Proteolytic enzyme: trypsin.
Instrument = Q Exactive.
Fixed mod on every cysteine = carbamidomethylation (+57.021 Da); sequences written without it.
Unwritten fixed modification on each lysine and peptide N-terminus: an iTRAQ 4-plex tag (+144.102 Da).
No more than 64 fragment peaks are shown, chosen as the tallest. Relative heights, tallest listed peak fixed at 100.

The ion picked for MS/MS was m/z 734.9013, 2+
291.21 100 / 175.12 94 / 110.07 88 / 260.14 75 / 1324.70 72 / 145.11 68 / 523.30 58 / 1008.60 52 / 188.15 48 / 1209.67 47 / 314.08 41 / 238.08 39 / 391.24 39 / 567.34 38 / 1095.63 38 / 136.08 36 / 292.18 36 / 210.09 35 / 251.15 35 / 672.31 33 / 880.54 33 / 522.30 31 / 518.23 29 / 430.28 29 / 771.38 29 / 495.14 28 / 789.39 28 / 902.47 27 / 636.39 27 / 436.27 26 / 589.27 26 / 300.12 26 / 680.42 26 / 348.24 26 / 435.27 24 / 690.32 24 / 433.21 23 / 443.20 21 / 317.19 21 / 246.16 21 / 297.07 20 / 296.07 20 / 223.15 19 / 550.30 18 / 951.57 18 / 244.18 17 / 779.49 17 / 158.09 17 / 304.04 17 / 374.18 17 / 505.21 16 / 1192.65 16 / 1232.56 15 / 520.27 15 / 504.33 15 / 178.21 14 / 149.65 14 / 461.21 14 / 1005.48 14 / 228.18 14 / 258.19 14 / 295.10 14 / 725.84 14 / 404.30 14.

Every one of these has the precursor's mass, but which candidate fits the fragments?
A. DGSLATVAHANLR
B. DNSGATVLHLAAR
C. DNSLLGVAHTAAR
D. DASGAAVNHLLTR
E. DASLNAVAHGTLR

(B)
Series b and y, matched ions: 3 for A, 21 for B, 9 for C, 3 for D and 3 for E.

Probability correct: 99%
Identified fragments: y1 175.12, H immonium 110.07, b1 260.14, whole tag 145.11, y10 1008.60, y12 1209.67, y5 567.34, y11 1095.63, internal-LH 251.15, b6-H2O 672.31, y8 880.54, b4 518.23, y4 430.28, b7-H2O 771.38, b7 789.39, b8 902.47, b5 589.27, y6 680.42, internal-LHLA 435.27, b6 690.32, a3 433.21, b3-H2O 443.20, y3 317.19, y2 246.16, internal-LH-CO 223.15, y5-NH3 550.30, y9 951.57, y7 779.49, y1-NH3 158.09, b2 374.18, y12-NH3 1192.65, b9++ 520.27, b3 461.21